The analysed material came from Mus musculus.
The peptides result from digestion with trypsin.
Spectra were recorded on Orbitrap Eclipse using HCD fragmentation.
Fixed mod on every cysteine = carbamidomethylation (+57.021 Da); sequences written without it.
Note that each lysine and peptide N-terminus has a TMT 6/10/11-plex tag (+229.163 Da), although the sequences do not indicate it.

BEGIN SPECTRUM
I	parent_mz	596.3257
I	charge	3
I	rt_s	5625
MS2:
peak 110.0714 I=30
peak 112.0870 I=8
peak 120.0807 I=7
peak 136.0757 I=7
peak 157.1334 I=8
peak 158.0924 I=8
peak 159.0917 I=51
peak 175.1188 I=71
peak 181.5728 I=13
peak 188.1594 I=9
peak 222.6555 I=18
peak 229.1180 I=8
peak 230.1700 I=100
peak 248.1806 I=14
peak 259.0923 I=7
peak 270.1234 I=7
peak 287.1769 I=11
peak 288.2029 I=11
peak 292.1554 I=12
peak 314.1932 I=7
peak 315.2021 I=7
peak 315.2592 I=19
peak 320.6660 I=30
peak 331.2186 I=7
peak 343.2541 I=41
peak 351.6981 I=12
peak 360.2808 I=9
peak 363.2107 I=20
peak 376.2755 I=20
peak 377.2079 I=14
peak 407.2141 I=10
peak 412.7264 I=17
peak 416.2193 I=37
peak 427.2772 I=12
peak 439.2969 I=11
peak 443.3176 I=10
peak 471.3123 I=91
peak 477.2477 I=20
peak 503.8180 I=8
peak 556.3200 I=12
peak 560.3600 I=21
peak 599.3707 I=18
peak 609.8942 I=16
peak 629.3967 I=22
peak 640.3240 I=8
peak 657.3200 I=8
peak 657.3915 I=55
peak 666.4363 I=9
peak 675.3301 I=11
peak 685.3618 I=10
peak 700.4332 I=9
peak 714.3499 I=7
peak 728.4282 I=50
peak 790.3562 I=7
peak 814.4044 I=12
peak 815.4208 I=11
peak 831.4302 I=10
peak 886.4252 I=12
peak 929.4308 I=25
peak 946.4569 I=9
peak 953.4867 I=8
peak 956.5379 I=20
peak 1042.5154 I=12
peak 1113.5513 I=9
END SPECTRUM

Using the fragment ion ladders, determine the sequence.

Charge 3+ and m/z 596.3257 put the neutral mass of the precursor at 1785.955 Da.

Reading from the C-terminal end, the y series starts at water plus a proton (19.018):
y1 175.1188: +156.1010 = R
y2 331.2186: +156.0998 = R
y(n) 831.4302: +500.2116 = a gap, not read here
y(n) 946.4569: +115.0267 = D
End of the y ladder to MH+: 840.51 = a gap, not read here

b ions, from the N-terminus, starting at a proton (1.007):
b1 343.2541: +342.2468 = L/I with the terminal +229.16
b2 471.3123: +128.0582 = Q
b3 657.3915: +186.0792 = W
b4 728.4282: +71.0367 = A
b6 956.5379: +228.1097 = tentatively D + L/I, or E + V, or M + P, order unknown

Across the two ladders, b 728.4282 to the complement of y 946.4569: 113.08 = L/I

Result: LQWALD<500.2116>RR, incomplete where a mass is shown. Each L may be isoleucine.

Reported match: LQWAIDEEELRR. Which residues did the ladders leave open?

The gap of 500.2116 is EEEL, calculated 500.212.
The peptide's calculated mass is 1785.958 Da.

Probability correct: 0.99
Assigned peaks: 112.0870 Imm-R-NH3; 158.0924 y1-NH3; 159.0917 Imm-W; 175.1188 y1; 222.6555 y3++; 229.1180 int(ID); 230.1700 cleaved tag; 259.0923 int(EE); 287.1769 y4++; 314.1932 y2-NH3; 315.2592 a1; 331.2186 y2; 343.2541 b1; 351.6981 y5++; 407.2141 y6-H2O++; 416.2193 y6++; 427.2772 y3-NH3; 443.3176 a2; 471.3123 b2; 556.3200 y4-NH3; 629.3967 a3; 657.3915 b3; 685.3618 y5-NH3; 700.4332 a4; 714.3499 y11-NH3++; 728.4282 b4; 814.4044 y6-NH3; 831.4302 y6; 929.4308 y7-NH3; 946.4569 y7; 956.5379 b6; 1042.5154 y8-NH3; 1113.5513 y9-NH3